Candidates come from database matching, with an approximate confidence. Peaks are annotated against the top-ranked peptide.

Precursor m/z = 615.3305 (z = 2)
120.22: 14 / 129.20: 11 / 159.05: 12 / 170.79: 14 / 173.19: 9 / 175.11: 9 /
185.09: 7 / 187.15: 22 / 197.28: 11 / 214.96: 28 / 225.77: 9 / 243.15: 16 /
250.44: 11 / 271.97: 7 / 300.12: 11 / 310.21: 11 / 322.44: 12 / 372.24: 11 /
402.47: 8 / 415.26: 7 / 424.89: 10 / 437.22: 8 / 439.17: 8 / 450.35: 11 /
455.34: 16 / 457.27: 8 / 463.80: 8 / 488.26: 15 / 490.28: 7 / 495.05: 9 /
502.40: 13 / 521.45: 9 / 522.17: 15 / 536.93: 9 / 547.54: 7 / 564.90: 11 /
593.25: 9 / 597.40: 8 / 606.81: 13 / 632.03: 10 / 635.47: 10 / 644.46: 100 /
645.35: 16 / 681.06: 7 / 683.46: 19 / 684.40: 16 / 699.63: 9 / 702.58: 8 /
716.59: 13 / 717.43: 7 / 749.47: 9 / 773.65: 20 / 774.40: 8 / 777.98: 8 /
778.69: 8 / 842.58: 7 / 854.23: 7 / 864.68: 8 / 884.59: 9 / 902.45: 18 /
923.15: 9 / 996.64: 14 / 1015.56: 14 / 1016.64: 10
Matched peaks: 175.11 [y1 +R]; 322.44 [y2 +F]; 490.28 [y4 +PA]; 547.54 [y5 +G]; 644.46 [y6 +P]; 773.65 [y7 +E]; 902.45 [y8 +E]; 1015.56 [y9 +L]; 457.27 [b4]; 683.46 [b6 +EP]; 197.28 [b2-H2O]; 310.21 [b3-H2O]; 187.15 [a2]; 120.22 [Imm-F]; 645.35 [y6 isotope]; 1016.64 [y9 isotope]
Possible identities:
1. LTLEEPGPAFR 0.99
Modified residues: none
Formula: C56H88N14O17
Monoisotopic mass: 1228.6452 Da
Share of listed intensity explained: 37%
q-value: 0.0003
Order not shown by the fragments: L1-T2, P8-A9

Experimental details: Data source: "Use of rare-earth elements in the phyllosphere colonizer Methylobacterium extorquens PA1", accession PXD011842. Species of origin: Methylorubrum extorquens PA1. Recorded for this sample: strain: PA1; material: bacterial cells. Protease for the digest: trypsin. Precursors were fragmented using HCD; instrument: Orbitrap Fusion. MS2 resolution: low (0.5 m/z tolerance).